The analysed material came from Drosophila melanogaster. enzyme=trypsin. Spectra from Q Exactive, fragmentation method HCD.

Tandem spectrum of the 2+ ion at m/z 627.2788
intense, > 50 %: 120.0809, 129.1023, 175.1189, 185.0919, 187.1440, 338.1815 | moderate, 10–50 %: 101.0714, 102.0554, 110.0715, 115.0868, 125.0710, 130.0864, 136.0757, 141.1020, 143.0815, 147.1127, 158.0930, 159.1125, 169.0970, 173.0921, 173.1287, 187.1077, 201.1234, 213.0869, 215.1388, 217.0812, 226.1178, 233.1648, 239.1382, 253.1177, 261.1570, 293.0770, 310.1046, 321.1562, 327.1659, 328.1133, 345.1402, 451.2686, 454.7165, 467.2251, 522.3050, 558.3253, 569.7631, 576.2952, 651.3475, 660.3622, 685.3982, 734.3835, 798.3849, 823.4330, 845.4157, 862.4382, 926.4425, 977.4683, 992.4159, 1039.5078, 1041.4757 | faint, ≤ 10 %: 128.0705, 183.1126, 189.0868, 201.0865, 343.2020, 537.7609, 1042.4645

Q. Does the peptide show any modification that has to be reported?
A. Modified: yes (oxidation on M5).

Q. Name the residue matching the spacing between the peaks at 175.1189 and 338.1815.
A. The step is 163.0626; tyrosine (Y) has residue mass 163.0633 and matches it.

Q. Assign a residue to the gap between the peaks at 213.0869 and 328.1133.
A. The spacing comes out at 115.0264. That corresponds to aspartate (D), residue mass 115.0269.

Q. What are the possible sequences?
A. DPDQM[+15.9949]EALYR
Match confidence: high

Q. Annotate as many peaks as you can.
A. 101.0714 imm(Q), 102.0554 imm(E), 136.0757 imm(Y), 158.0930 y1-NH3, 175.1189 y1, 185.0919 a2, 213.0869 b2, 310.1046 b3-H2O, 321.1562 y2-NH3, 328.1133 b3, 338.1815 y2, 451.2686 y3, 454.7165 y7-H2O^2, 522.3050 y4, 569.7631 y9^2, 651.3475 y5, 734.3835 y6-CH4SO, 798.3849 y6, 862.4382 y7-CH4SO, 926.4425 y7, 977.4683 y8-CH4SO, 1041.4757 y8

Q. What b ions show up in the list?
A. b2 and b3.

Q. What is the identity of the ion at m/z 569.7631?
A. Peak m/z 569.7631 -> y9^2: the last 9 residues (PDQMEALYR), charge 2+.

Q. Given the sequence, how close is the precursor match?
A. The calculated m/z equals 627.2770; accordingly, the error equals +2.9 ppm.

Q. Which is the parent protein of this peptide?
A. Probable ATP-dependent RNA helicase Dbp45A (Dbp45A, Q07886), residues 426 to 435.